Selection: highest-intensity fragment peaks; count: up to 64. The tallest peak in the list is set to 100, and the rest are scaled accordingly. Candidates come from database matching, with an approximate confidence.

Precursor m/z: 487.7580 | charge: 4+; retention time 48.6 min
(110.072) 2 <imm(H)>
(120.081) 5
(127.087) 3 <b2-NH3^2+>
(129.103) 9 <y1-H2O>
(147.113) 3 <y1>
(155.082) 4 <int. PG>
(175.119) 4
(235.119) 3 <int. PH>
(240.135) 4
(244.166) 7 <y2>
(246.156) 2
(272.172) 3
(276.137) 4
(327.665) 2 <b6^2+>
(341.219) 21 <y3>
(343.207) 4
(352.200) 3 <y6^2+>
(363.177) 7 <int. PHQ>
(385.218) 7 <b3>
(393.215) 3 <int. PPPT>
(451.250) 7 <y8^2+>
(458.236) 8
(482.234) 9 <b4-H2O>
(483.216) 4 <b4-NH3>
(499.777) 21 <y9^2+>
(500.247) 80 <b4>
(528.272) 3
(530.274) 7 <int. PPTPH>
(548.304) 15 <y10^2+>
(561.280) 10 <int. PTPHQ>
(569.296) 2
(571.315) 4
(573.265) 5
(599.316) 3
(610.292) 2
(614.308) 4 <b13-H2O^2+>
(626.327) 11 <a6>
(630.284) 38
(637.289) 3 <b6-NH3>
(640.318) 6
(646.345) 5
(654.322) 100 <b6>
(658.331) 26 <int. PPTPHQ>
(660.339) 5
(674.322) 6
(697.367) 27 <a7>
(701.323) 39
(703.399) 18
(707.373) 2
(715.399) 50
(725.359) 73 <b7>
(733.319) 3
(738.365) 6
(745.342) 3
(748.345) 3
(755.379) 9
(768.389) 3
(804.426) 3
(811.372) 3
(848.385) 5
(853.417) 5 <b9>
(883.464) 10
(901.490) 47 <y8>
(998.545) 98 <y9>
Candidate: RLDDPGAAGPPPTPHQPPK (almost certain, 99%)
PTMs: none
Chemical formula: C86H134N26O26
Theoretical neutral mass: 1946.9963 Da
Mass error: +3.4 ppm
Matched intensity: 69%
Bond coverage: 11 of 18
Protein match: WD domain, G-beta repeat-containing protein (BN1205_095880, B6K8P5)
Location: 256-274
Taxon: Toxoplasma gondii
Neutral mass: 1947.003 Da

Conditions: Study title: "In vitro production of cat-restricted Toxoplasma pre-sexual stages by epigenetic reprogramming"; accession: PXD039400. Organisms in this study: Homo sapiens and Toxoplasma gondii RH. Conditions of this sample: strain: RH AP2XII-1 mAID / AP2XI-2 mAID; material: infected human foreskin fibroblast cells; genotype: AP2XII-1 and AP2XI-2 conditional double knockdown (auxin-inducible degron); treatment: indole-3-acetic acid (AP2 depletion); time: 48 h; medium: DMEM with 10% fetal bovine serum. The digest was prepared with trypsin. Tandem mass spectra were obtained on Q Exactive HF.